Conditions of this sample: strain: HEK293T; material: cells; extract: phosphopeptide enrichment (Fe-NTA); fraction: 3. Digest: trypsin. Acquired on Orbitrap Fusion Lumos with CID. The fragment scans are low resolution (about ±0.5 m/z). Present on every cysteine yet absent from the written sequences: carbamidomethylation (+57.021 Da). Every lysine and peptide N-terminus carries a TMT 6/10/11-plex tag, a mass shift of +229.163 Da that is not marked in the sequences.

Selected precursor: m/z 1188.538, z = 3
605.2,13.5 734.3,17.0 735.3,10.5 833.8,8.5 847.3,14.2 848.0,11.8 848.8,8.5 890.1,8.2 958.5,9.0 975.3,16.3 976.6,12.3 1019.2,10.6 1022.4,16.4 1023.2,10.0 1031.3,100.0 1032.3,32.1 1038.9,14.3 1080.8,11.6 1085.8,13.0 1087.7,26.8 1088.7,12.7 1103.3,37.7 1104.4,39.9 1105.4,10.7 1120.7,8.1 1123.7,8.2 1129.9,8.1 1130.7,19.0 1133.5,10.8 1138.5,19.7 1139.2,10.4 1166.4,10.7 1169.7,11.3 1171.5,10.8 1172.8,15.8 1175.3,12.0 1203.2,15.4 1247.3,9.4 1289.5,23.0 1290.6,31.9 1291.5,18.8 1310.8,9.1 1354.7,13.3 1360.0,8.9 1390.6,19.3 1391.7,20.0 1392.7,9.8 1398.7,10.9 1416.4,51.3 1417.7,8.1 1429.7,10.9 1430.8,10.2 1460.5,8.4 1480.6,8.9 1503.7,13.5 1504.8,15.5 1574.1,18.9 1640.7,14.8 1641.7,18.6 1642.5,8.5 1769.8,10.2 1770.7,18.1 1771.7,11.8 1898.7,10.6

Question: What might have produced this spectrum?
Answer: ESSNNEQDNS[Phospho]LLEQYLTSVQQLEDADER
ID confidence: strong, 85%
Next best: something unlisted [very weak, 15%]

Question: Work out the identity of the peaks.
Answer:
| m/z | ion |
|---|---|
| 605.2 | y5+ |
| 734.3 | y6+ |
| 847.3 | y7+ |
| 975.3 | y8+ |
| 1103.3 | y9+ |
| 1289.5 | y11+ |
| 1390.6 | y12+ |
| 1503.7 | y13+ |
| 833.8 | y14++ |
| 1019.2 | y17++ |
| 1133.5 | b8+ |
| 1247.3 | b9+ |
| 1640.7 | b12+ |
| 1769.8 | b13+ |
| 1031.3 | b15++ |
| 1087.7 | b16++ |
| 1138.5 | b17++ |
| 1480.6 | b23++ |
| 1038.9 | b16-H3PO4++ |
| 735.3 | y6+ M+1 |
| 1391.7 | y12+ M+1 |
| 1504.8 | y13+ M+1 |
| 1641.7 | b12+ M+1 |

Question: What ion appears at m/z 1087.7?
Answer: m/z 1087.7 corresponds to b16++, i.e. the first 16 residues (ESSNNEQDNSLLEQYL), charge 2+.

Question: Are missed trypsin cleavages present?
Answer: No.

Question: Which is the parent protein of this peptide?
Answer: Centrosomal protein of 97 kDa (CEP97, Q8IW35), residues 761 to 788.

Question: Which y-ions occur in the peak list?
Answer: y5, y6, y7, y8, y9, y11, y12, y13, y14 and y17.